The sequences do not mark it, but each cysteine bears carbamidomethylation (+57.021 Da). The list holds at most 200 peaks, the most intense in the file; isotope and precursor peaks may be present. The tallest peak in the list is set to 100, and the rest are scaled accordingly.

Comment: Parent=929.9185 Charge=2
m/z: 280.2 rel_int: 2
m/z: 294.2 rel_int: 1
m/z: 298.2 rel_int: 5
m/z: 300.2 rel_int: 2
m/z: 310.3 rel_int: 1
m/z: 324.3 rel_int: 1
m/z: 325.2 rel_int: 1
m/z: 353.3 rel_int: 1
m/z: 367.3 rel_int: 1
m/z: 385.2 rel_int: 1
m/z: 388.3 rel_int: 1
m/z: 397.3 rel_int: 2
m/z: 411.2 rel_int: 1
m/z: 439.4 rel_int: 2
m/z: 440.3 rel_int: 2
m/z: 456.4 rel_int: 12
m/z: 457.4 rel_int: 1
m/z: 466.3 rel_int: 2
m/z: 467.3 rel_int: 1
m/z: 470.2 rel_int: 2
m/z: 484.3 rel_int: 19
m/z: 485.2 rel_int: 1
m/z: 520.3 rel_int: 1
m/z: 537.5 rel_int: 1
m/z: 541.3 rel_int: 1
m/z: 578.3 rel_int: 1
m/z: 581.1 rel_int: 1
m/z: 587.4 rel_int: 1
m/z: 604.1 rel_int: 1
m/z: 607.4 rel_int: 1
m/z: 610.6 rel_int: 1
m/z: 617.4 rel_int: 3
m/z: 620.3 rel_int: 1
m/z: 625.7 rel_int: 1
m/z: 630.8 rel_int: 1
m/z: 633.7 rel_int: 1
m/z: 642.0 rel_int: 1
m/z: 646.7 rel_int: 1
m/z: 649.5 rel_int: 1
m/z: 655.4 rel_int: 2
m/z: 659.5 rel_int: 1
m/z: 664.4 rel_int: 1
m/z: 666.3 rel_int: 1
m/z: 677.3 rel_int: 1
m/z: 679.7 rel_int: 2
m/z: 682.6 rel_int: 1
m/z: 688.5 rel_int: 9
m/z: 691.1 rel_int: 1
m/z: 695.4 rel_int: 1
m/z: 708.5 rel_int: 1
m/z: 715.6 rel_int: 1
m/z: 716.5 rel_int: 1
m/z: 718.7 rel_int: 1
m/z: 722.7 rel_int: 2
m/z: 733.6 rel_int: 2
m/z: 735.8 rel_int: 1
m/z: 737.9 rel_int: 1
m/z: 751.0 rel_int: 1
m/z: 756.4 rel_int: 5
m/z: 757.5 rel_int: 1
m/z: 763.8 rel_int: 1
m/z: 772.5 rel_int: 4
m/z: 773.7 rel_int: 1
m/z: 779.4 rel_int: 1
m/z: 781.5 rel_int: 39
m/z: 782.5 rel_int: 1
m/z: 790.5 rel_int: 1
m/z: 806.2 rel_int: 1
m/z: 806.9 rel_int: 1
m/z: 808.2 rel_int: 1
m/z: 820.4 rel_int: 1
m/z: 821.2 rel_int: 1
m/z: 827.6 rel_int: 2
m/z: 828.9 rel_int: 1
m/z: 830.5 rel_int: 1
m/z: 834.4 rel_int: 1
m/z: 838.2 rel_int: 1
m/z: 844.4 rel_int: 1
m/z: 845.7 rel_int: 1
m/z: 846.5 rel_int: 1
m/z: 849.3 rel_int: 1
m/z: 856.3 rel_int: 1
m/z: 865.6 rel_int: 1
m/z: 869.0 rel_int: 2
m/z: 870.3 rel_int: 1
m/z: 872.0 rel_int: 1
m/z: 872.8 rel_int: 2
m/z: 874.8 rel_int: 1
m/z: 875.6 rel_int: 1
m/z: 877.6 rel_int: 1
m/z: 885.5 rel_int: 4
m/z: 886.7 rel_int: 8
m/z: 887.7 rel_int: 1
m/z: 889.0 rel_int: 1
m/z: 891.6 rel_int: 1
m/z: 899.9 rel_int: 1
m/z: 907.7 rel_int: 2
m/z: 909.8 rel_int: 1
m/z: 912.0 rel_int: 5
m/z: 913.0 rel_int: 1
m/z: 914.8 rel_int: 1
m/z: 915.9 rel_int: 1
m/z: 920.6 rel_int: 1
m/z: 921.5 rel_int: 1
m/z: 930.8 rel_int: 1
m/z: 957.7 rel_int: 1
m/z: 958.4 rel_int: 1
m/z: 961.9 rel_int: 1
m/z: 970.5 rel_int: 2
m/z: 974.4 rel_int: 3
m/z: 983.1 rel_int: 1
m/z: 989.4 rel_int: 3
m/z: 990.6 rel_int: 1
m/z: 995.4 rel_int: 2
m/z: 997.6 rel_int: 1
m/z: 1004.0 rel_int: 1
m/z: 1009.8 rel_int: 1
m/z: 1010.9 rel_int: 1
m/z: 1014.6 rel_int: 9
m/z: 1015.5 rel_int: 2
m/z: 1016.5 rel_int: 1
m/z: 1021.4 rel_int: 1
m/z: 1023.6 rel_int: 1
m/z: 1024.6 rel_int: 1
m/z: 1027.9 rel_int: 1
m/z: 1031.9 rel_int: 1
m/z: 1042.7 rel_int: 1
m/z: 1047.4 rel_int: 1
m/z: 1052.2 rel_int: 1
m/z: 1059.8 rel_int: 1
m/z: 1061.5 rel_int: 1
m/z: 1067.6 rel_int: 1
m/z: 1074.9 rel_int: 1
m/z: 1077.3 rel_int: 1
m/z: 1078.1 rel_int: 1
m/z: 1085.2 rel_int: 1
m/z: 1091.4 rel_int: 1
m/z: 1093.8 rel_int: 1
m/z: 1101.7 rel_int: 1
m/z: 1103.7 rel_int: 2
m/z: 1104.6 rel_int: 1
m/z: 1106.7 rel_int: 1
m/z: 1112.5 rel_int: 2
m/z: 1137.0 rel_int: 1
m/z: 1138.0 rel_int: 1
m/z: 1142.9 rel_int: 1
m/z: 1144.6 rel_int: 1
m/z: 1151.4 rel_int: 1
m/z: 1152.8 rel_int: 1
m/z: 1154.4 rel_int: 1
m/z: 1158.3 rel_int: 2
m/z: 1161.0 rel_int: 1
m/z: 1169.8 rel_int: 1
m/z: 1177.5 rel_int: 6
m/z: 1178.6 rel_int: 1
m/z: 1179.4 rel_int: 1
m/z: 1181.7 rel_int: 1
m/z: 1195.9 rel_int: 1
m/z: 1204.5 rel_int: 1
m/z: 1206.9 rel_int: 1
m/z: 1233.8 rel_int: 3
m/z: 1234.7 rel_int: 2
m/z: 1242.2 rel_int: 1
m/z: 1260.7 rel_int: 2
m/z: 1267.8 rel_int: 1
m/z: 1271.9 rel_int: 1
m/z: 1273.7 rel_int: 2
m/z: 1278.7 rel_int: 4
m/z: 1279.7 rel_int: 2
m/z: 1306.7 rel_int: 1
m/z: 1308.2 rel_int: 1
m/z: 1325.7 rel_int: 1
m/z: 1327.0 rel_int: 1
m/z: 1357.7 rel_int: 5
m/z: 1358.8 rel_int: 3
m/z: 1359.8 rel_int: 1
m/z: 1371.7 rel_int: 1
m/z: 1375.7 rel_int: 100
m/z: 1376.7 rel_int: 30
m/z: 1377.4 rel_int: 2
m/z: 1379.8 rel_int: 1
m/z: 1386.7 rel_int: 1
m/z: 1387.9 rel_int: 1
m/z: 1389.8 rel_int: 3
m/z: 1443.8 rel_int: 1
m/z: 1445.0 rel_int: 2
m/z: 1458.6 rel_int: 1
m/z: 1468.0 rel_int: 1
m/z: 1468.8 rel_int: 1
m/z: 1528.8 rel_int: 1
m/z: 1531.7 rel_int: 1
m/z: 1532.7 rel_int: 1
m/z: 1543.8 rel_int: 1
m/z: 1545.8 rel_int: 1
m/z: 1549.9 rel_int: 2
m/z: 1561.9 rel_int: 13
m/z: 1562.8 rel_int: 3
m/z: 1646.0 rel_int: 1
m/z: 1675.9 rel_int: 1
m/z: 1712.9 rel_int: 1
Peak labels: 470.2 is y3 +CYK | 756.4 is y6 +TNA | 885.5 is y7 +E | 1014.6 is y8 +E | 1177.5 is y9 +Y | 1278.7 is y10 +T | 1375.7 is y11 +P | 688.5 is y11 2+ | 1561.9 is y12 +W | 781.5 is y12 2+ | 886.7 is y14 2+ +PI | 298.2 is b3 +SPI | 484.3 is b4 +W | 974.4 is b8 | 1103.7 is b9 +E | 1389.8 is b12 +TNA | 1549.9 is b13 +C | 1260.7 is y10-H2O | 1357.7 is y11-H2O | 772.5 is y12-H2O 2+ | 466.3 is b4-H2O | 456.4 is a4 | 467.3 is b4-H2O isotope | 485.2 is b4 isotope | 757.5 is y6 isotope | 1015.5 is y8 isotope | 1104.6 is b9 isotope | 1178.6 is y9 isotope | 1279.7 is y10 isotope | 1376.7 is y11 isotope | 1562.8 is y12 isotope
Likeliest peptide: SPIWPTYEETNACYK
Certainty: 0.99
Other candidates: n/a
Mods: only the fixed ones; Theoretical neutral mass: 1857.8244 Da; Matched intensity: 64%; Bonds covered: 10 of 14; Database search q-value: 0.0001; Source protein: Proline dehydrogenase (Tb07.8P12.290, Q57U33); Stretches of unproven order: P2-I3, T10-A12, Y14-K15

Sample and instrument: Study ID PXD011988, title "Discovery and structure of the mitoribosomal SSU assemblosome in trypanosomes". Biological source: Trypanosoma brucei brucei TREU927. Sample conditions: strain: TREU927; material: affinity-purified mitoribosomal small subunit assembly intermediate. Proteolysis: trypsin. These spectra were measured on LTQ Orbitrap Elite. Fragments were measured at unit resolution, so match them within 0.5 m/z.